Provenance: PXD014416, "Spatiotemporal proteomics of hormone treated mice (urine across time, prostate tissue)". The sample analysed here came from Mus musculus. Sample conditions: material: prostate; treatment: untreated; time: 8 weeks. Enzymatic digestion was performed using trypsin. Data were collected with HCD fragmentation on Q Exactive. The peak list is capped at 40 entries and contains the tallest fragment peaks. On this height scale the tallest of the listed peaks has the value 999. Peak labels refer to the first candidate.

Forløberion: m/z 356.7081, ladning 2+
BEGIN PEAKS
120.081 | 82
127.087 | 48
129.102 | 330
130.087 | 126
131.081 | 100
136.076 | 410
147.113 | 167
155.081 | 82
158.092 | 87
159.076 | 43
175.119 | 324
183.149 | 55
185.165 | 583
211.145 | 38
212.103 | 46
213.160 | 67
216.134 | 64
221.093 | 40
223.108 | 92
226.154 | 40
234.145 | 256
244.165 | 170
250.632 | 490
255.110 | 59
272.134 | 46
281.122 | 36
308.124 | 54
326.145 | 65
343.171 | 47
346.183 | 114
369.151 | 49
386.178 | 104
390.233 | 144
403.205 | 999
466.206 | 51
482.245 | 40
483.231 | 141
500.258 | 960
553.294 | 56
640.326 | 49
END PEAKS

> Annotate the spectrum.
127.087 = int PG-CO | 155.081 = int PG | 158.092 = y1-NH3 | 175.119 = y1 | 183.149 = int IP-CO | 185.165 = a2 | 211.145 = int IP | 212.103 = int PGG | 213.160 = b2 | 250.632 = y5++ | 272.134 = y2-NH3 | 326.145 = int PGGN | 346.183 = y3 | 386.178 = y4-NH3 | 403.205 = y4 | 483.231 = y5-NH3 | 500.258 = y5

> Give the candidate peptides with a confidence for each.
- VIPGGNR - 95%

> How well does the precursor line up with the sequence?
Referenced to the computed m/z of 356.7087, the error is -1.6 ppm.

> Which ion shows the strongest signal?
You are looking at y4 at m/z 403.205, which corresponds to the last 4 residues (GGNR), charge 1+.

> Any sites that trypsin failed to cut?
No, none.